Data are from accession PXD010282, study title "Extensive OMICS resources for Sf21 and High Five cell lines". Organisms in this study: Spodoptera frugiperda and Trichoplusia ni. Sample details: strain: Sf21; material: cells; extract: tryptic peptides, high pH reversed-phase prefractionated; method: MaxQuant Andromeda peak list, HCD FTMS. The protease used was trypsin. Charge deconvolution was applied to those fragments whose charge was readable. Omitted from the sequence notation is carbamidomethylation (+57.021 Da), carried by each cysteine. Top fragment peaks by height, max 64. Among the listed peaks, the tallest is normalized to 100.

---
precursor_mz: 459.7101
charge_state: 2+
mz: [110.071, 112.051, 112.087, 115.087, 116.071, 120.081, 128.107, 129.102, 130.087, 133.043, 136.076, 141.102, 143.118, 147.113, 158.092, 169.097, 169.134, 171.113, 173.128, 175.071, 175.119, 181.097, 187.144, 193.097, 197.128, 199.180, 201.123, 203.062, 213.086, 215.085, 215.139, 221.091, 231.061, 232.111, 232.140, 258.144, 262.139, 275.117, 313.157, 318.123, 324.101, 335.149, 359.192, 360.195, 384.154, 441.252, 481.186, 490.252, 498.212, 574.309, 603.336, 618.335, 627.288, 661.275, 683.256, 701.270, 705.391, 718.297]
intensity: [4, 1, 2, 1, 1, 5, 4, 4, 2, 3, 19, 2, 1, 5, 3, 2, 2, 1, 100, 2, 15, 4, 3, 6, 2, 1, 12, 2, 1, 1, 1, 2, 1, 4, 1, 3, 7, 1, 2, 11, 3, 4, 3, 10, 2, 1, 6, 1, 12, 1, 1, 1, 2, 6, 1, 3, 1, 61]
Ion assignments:
- 175.119: y1
- 335.149: y2
- 498.212: y3
- 661.275: y4
- 718.297: y5
- 201.123: b2
- 258.144: b3
- 158.092: y1-17
- 318.123: y2-17
- 481.186: y3-17
- 701.270: y5-17
- 173.128: a2
- 143.118: internal LG-28
- 171.113: internal LG
- 193.097: internal GY-28
- 221.091: internal GY
- 324.101: internal YC
- 384.154: internal GYY
- 112.087: imm(R-17)
- 133.043: imm(C(cam))
- 136.076: imm(Y)
Leading candidate: SLGYYCR
Match probability: 0.98
PTMs: only the fixed ones
Elemental formula: C40H59N11O12S
Calculated mass: 917.4065 Da
Intensity explained: 75%
Bond coverage: 5 of 6
Order taken from the database: S1-L2